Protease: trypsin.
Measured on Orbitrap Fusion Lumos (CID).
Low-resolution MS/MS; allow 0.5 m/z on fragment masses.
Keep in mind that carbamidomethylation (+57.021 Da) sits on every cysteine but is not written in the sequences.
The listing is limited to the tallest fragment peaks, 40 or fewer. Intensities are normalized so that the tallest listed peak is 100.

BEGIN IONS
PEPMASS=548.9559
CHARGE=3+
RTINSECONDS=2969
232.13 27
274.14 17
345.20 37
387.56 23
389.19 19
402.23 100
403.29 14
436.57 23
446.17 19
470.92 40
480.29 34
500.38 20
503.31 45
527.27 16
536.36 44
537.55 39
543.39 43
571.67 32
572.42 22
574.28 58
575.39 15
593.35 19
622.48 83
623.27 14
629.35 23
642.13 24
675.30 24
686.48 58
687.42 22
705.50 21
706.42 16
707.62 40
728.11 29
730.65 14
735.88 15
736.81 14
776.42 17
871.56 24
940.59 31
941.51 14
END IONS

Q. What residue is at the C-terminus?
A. Arginine, written R.

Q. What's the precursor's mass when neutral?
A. 1643.846 Da = 3 × (m/z − 1.00728).

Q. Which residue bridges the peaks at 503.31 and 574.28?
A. gap=70.97; residue=alanine (A); residue mass=71.04

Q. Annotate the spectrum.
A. y2 at 232.13 | y3 at 345.20 | y4 at 402.23 | y5 at 503.31 | y6 at 574.28 | y7 at 705.50 | y8 at 776.42 | b6 at 500.38 | b12 at 940.59 | b12(2+) at 470.92 | b13(2+) at 536.36 | b14(2+) at 571.67 | b15(2+) at 622.48 | b17(2+) at 707.62 | b18(2+) at 735.88 | b13-H2O(2+) at 527.27 | y4 iso1 at 403.29 | y6 iso1 at 575.39 | b12 iso1 at 941.51

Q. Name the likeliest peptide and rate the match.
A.
1. ATGAAQAAGGLAMATGLGR (confident, 99%)